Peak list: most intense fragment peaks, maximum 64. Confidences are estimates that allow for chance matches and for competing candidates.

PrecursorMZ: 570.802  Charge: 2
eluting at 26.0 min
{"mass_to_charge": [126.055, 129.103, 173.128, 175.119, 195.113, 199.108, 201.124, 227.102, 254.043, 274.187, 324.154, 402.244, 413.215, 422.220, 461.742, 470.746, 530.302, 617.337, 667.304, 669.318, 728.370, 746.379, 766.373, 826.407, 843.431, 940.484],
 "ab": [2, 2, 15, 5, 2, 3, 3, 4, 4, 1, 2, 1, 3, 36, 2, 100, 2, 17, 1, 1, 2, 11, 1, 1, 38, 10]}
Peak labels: y1 (175.119) | y2 (274.187) | y3 (402.244) | y4 (530.302) | y5 (617.337) | y6 (746.379) | y7 (843.431) | y7²⁺ (422.220) | y8 (940.484) | y8²⁺ (470.746) | b2 (201.124) | y6-H2O (728.370) | y7-NH3 (826.407) | y7-H2O²⁺ (413.215) | y8-H2O²⁺ (461.742) | a2 (173.128) | internal-PP (195.113) | internal-PE-CO (199.108) | internal-PE (227.102) | internal-PPE (324.154) | internal-PPESQQ (667.304) | internal-PESQQV (669.318)
Peptide: SLPPESQQVR (99%)
Elemental formula: C48H81N15O17; Calculated monoisotopic mass: 1139.5935 Da; Share of listed intensity explained: 97%; Source protein: ADP-ribosylation factor-binding protein GGA1 (GGA1, Q9UJY5); Species: Homo sapiens; Neutral mass: 1139.589 Da

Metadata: Derived from Homo sapiens. Fragmented by HCD.